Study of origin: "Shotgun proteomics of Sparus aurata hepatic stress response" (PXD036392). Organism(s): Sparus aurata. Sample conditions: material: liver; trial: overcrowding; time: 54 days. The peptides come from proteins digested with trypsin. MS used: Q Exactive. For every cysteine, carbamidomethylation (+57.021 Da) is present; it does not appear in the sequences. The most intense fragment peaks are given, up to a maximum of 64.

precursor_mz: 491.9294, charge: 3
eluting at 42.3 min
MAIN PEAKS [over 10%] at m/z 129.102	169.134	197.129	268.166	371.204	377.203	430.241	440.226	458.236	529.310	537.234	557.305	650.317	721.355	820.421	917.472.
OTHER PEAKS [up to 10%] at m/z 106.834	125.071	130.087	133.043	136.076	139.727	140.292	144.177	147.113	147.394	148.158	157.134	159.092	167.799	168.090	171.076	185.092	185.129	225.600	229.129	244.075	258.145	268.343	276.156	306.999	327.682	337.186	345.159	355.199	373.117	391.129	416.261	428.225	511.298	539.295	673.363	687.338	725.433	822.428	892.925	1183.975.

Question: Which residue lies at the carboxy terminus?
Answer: K = lysine.

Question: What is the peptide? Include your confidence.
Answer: RVDSVPVAICTEK [high]

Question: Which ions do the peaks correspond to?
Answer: 129.102 = y1-H2O | 130.087 = y1-NH3 | 133.043 = imm. C(cam) | 147.113 = y1 | 157.134 = int(AI-CO) | 169.134 = int(VP-CO) | 185.129 = int(AI) | 197.129 = int(VP) | 258.145 = y2-H2O | 268.166 = int(PVA) | 276.156 = y2 | 327.682 = b6²⁺ | 345.159 = int(AIC) | 371.204 = b3 | 373.117 = int(CTE-H2O) | 377.203 = y3 | 391.129 = int(CTE) | 430.241 = a4 | 440.226 = b4-H2O | 458.236 = b4 | 529.310 = a5 | 537.234 = y4 | 539.295 = b5-H2O | 557.305 = b5 | 650.317 = y5 | 721.355 = y6 | 820.421 = y7 | 917.472 = y8

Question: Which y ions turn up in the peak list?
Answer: y1, y2, y3, y4, y5, y6, y7 and y8.

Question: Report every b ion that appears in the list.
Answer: b3, b4, b5 and b6.